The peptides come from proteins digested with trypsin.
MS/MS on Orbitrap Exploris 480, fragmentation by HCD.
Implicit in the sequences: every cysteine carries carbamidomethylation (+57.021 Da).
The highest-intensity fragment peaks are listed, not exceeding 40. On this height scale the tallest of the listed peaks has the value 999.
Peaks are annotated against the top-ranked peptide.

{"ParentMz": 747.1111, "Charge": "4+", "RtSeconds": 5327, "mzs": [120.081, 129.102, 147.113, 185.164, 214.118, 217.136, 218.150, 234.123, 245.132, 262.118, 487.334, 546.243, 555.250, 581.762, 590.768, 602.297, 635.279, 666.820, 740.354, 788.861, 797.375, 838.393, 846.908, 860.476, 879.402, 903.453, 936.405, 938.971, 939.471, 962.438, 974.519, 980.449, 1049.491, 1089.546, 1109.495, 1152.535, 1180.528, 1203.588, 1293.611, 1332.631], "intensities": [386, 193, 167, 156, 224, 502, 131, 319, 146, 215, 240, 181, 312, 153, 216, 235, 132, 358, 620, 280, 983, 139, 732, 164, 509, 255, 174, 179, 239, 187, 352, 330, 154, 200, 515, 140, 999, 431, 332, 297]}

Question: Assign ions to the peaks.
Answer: y1 +K = 147.11, y2 +A = 218.15, y4 +RI = 487.33, y7 +CNV = 860.48, y8 +N = 974.52, y9 +D = 1089.55, y10 +N = 1203.59, y10^2+ = 602.30, y11 +E = 1332.63, y11^2+ = 666.82, y12^2+ +F = 740.35, y13^2+ +N = 797.38, y14^2+ +V = 846.91, y15^2+ +L = 903.45, y16^2+ +A = 938.97, b2 +ML = 245.13, b7 = 879.40, b8 +T = 980.45, b9 +E = 1109.50, b9^2+ = 555.25, b10 +A = 1180.53, b10^2+ = 590.77, b11 +L = 1293.61, y1-H2O = 129.10, y13-NH3^2+ = 788.86, y14-NH3^2+ = 838.39, b8-H2O = 962.44, b9-H2O^2+ = 546.24, b10-H2O^2+ = 581.76, a2 = 217.14, a10 = 1152.54, internal VN = 214.12, internal NF-CO = 234.12, internal NF = 262.12, immonium F = 120.08, y16^2+ isotope = 939.47

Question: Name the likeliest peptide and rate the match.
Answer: MLSREFDTEALVNFENDNCNVRIAK 99%

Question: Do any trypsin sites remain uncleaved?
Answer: 2: after R4 and R22.